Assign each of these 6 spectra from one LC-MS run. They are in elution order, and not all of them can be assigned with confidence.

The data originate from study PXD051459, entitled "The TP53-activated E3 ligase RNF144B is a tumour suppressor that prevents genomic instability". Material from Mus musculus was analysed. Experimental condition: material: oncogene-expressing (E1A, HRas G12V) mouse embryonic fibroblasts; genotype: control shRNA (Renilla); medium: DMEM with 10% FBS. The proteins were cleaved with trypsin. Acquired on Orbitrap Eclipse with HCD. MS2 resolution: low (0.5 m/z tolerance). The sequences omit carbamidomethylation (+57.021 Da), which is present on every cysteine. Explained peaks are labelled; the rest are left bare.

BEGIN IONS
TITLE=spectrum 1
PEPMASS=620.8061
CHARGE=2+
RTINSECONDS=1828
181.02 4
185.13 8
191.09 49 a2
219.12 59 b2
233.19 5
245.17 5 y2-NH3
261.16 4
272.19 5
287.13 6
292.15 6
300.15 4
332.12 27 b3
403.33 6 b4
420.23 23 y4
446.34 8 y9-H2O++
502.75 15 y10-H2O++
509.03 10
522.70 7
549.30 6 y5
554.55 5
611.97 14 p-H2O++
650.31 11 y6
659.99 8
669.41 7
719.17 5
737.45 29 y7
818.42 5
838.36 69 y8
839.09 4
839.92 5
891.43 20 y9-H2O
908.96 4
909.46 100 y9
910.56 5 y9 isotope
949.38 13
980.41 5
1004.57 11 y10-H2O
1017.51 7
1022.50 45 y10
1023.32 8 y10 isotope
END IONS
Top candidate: AFIATSTEGTDK
Certainty: very high
Formula: C53H85N13O21

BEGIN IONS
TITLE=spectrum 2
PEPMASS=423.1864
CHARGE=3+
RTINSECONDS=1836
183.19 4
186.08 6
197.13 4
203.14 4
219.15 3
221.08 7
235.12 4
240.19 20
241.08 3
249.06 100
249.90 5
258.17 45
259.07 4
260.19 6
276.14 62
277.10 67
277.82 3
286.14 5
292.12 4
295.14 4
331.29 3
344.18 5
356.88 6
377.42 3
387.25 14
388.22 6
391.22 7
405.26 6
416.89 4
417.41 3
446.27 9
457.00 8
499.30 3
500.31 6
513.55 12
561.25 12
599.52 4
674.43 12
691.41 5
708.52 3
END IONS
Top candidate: no peptide assigned

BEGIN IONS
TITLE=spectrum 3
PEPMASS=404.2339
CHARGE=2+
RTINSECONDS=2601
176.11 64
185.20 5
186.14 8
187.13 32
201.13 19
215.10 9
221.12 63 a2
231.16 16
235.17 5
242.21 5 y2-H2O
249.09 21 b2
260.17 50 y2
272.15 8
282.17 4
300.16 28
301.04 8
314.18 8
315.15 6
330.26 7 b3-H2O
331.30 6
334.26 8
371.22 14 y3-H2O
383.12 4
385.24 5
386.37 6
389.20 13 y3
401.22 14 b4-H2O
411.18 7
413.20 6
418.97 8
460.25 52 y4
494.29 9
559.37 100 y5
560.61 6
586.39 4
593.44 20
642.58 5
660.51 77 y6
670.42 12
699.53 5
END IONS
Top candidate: FTVAELK
Certainty: high
Formula: C38H62N8O11

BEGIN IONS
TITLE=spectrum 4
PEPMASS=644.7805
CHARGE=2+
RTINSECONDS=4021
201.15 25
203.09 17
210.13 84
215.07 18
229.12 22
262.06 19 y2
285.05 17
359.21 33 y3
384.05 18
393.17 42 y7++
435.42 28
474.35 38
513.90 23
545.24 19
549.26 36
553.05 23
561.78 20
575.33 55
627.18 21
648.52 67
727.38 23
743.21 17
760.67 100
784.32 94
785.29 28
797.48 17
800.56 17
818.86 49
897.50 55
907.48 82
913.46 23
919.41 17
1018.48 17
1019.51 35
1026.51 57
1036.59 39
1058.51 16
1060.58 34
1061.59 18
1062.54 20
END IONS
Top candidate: SVDSDEEPAPDK
Certainty: very low
Alternatives: CTLM(ox)KTRDCS via the M+1 peak [very low]
Different peptides fit this precursor.

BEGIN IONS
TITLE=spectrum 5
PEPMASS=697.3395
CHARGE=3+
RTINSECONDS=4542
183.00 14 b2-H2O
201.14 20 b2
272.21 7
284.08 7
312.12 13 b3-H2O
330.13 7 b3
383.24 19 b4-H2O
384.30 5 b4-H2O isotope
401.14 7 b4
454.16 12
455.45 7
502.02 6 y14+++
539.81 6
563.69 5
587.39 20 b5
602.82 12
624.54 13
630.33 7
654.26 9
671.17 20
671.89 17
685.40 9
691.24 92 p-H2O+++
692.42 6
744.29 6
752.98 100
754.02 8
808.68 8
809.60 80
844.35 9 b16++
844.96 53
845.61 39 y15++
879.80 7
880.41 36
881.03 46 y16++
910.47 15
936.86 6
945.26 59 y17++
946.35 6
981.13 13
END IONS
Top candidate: TVEAWVEKDPSSESAAEVR
Certainty: high
Formula: C89H140N24O34

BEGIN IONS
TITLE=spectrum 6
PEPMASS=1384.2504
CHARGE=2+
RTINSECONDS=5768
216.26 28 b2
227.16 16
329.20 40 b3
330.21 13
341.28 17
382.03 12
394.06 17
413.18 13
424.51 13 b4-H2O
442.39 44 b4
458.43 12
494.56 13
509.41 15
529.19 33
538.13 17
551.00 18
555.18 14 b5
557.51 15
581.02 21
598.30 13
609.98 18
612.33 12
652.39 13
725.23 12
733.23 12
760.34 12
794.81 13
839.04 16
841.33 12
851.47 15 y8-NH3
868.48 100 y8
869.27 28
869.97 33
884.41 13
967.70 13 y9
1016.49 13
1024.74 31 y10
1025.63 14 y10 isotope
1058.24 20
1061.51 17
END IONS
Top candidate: TNIILLGDSIGDLTMADGVPGVQNILK
Certainty: high
Formula: C121H207N31O40S